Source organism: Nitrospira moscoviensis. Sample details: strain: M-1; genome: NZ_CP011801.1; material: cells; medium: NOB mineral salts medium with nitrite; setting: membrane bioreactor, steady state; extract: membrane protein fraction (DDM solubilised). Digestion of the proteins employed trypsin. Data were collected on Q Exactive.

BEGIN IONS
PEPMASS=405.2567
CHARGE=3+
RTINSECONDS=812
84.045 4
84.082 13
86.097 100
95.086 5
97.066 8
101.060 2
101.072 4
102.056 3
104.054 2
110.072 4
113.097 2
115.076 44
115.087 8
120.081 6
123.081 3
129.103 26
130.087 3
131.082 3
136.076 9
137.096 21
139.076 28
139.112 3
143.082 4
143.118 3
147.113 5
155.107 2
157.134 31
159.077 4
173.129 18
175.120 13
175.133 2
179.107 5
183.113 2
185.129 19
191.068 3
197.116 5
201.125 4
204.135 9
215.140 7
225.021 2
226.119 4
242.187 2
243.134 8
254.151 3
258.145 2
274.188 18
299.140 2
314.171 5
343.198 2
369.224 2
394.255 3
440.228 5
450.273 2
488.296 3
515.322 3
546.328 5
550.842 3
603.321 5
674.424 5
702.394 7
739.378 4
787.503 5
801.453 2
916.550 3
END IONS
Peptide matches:
1. IALELKDKVGK (0.99)
Modified residues: none
Molecular formula: C55H100N14O16
Calculated mass: 1212.7442 Da
Precursor mass error: +3.4 ppm
Matched intensity: 45%
Bond coverage: 8 of 10
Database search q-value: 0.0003
Observed mass: 1212.748 Da
Residues whose order the peaks leave open: D7-V9
Peak assignments: 84.045 immonium E-H2O; 84.082 immonium K-NH3; 86.097 immonium L/I; 102.056 immonium E; 129.103 y1-H2O; 130.087 y1-NH3; 147.113 y1; 157.134 a2; 185.129 b2; 204.135 y2; 314.171 internal-ALE; 343.198 internal-DKV; 394.255 y7++; 515.322 y9++; 546.328 y5; 550.842 y10++; 674.424 y6; 787.503 y7; 916.550 y8